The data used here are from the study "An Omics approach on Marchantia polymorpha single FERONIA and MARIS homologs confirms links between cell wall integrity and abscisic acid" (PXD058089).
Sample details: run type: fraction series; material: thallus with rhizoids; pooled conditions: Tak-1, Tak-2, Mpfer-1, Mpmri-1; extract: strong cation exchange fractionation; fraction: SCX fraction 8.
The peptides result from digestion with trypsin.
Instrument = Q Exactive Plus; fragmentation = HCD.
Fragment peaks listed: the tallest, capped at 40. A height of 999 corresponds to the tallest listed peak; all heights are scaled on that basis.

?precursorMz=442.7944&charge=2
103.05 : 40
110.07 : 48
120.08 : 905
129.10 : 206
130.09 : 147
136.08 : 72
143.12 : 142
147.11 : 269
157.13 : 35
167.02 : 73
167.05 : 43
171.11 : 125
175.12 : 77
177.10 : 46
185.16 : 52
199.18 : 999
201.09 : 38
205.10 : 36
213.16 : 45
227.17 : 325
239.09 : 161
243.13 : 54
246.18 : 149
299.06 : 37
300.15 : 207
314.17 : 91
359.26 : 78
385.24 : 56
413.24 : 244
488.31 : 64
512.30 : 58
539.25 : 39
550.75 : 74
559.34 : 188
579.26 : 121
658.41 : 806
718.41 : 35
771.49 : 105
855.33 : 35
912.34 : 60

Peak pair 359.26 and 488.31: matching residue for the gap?
Gap 129.05: glutamate (E), residue mass 129.04.

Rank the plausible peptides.
LIVAELVK - secure

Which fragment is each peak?
m/z 129.10: y1-H2O
m/z 130.09: y1-NH3
m/z 143.12: int VA-CO
m/z 147.11: y1
m/z 171.11: int VA
m/z 185.16: int IV-CO
m/z 199.18: a2
m/z 201.09: int AE
m/z 213.16: int IV
m/z 227.17: b2
m/z 243.13: int EL
m/z 246.18: y2
m/z 300.15: int VAE
m/z 314.17: int AEL
m/z 359.26: y3
m/z 413.24: int IVAE
m/z 488.31: y4
m/z 559.34: y5
m/z 658.41: y6
m/z 771.49: y7

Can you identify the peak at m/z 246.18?
m/z 246.18: y2, the last 2 residues (VK), charge 1+.